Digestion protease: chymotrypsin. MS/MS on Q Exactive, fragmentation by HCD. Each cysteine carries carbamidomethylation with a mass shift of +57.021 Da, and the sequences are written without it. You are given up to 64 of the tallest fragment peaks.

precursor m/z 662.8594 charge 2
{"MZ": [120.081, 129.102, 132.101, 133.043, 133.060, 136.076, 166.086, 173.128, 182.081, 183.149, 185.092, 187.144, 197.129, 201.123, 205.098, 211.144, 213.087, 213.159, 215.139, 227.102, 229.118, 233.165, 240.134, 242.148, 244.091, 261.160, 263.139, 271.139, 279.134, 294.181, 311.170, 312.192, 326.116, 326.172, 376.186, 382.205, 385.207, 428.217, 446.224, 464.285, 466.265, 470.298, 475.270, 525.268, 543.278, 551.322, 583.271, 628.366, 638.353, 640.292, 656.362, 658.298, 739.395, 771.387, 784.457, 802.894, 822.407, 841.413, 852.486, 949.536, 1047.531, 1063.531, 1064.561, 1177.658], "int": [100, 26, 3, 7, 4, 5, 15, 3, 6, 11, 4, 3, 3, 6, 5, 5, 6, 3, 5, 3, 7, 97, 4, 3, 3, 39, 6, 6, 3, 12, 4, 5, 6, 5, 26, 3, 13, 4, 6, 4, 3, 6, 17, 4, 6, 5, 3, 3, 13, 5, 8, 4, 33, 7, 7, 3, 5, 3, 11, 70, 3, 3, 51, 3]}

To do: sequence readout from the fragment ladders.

Precursor m/z 662.8594 at 2+ works out to 1323.704 Da neutral mass.

Reading from the C-terminal end, the y series starts at water plus a proton (19.018):
y1 166.086: +147.068 = F
y2 294.181: +128.095 = K
y4 464.285: +170.104 = perhaps A + V, or G + L/I (order unknown)
y5 551.322: +87.037 = S
y6 638.353: +87.031 = S
y7 739.395: +101.042 = T
y8 852.486: +113.091 = L/I
y9 949.536: +97.050 = P
y10 1064.561: +115.025 = D
y11 1177.658: +113.097 = L/I
MH+ - last y ion: 147.05 = F

Series: b; read from: N-terminus; start: a proton (1.007):
b2 261.160: +260.153 = perhaps F + L/I (order unknown)
b3 376.186: +115.026 = D

Sequence with mass gaps: FLDPLTSS<170.104>KF. Mass does not tell L from I, so L stands for either.

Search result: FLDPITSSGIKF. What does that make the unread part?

GI weighs 170.106, for the gap of 170.104.
Its calculated mass is 1323.707 Da, and the precursor gives 1323.704.

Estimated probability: 99%
Explained peaks: 166.09 is y1+, 294.18 is y2+, 464.29 is y4+, 551.32 is y5+, 638.35 is y6+, 739.40 is y7+, 852.49 is y8+, 949.54 is y9+, 475.27 is y9++, 1064.56 is y10+, 1177.66 is y11+, 261.16 is b2+, 376.19 is b3+, 311.17 is y6-NH3++, 466.27 is y9-H2O++, 1047.53 is y10-NH3+, 233.17 is a2+, 183.15 is int. PI-CO, 185.09 is int. DP-CO, 187.14 is int. IT-CO, 197.13 is int. IT-H2O, 201.12 is int. LD-CO, 211.14 is int. PI, 213.09 is int. DP, 215.14 is int. IT, 229.12 is int. LD, 312.19 is int. PIT, 326.17 is int. LDP, 543.28 is int. PITSSG, 120.08 is imm F